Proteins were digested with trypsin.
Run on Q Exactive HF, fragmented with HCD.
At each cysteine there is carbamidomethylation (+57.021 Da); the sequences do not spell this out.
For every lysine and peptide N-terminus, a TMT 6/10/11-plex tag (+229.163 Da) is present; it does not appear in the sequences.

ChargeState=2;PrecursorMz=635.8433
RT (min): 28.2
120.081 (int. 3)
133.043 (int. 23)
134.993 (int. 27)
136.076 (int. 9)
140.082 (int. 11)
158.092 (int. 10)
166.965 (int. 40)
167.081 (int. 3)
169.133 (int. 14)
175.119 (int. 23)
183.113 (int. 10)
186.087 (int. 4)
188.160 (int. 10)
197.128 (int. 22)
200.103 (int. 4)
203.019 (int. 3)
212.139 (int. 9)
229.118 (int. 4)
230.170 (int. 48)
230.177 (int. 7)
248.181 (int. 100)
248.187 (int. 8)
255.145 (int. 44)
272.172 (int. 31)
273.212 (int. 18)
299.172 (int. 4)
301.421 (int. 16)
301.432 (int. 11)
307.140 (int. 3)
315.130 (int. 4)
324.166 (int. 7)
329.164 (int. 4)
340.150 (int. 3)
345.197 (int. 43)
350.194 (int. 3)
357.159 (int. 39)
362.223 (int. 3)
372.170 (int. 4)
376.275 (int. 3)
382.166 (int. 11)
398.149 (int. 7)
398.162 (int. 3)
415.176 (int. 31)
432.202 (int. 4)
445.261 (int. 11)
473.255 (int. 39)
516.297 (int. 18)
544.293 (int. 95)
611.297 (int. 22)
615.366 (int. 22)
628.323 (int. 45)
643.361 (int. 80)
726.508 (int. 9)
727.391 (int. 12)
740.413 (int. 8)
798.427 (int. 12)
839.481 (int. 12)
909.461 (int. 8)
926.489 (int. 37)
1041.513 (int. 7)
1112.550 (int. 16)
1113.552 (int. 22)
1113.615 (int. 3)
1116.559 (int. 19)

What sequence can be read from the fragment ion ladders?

The precursor ion at m/z 635.8433 carries charge 2+, so its neutral mass is 1269.672 Da.

From the C-terminus, the y series, with water plus one proton (19.018) as its origin:
y1 175.119: +156.101 = R
y2 272.172: +97.053 = P
y3 432.202: +160.030 = C(+57.02)
y5 628.323: +196.121 = a gap that fits P + V (order open)
y6 727.391: +99.068 = V
y7 798.427: +71.036 = A
y8 926.489: +128.062 = Q
Final y -> MH+: 344.19 = D with the terminal +229.16

Start at 1.007 (a proton) and follow the b series from the N-terminus:
b1 345.197: +344.190 = D with the terminal +229.16
b2 473.255: +128.058 = Q
b3 544.293: +71.038 = A
b4 643.361: +99.068 = V
b5 740.413: +97.052 = P
b6 839.481: +99.068 = V
Remaining mass between the last b ion and MH+ - H2O: 413.19 = a gap (residues unknown)

The peptide matched here is DQAVPVCPR; its mass is calculated as 1269.670 Da.

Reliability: 99%
Peak labels: 544.293 (b3); 643.361 (b4); 230.170 (tag ion); 628.323 (y5); 255.145 (y2-NH3); 345.197 (b1); 357.159 (PVC internal); 473.255 (b2); 926.489 (y8); 272.172 (y2); 415.176 (y3-NH3); 133.043 (immonium C(cam)); 175.119 (y1); 611.297 (y5-NH3); 615.366 (a4); 197.128 (VP internal); 516.297 (a3); 169.133 (VP-CO internal); 839.481 (b6); 798.427 (y7); 727.391 (y6); 445.261 (a2); 158.092 (y1-NH3); 909.461 (y8-NH3); 740.413 (b5); 432.202 (y3); 299.172 (QAV internal); 200.103 (QA internal)